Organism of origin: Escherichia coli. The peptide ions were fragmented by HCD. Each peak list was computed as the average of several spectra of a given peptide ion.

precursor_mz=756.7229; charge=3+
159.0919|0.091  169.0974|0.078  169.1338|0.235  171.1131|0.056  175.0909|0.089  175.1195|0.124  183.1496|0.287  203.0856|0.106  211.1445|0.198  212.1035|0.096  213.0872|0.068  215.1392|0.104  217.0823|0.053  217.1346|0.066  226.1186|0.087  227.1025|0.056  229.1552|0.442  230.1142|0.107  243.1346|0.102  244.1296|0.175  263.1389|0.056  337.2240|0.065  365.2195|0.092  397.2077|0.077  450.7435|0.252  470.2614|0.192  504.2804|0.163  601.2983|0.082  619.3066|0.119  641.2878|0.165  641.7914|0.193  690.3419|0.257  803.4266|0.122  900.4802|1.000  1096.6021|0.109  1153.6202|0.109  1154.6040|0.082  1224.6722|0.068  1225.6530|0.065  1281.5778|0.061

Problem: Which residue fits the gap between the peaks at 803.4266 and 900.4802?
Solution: The gap amounts to 97.0536; the matching residue is proline (P) at residue mass 97.0528.

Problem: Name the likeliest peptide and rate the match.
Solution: AMLDVALNSEAGPVPLADISER
Match probability: 0.99

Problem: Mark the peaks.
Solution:
900.48  y8
183.15  int(PL-CO)
690.34  y6
450.74  y8^2+
211.14  int(PL)
244.13  y4-NH3^2+
504.28  y4
175.12  y1
803.43  y7
619.31  y5
1096.60  y10
1153.62  y11
203.09  b2
175.09  a2
226.12  int(AGP)
601.30  b6
397.21  int(PLAD)
1224.67  y12
171.11  int(VA)
217.08  int(SE)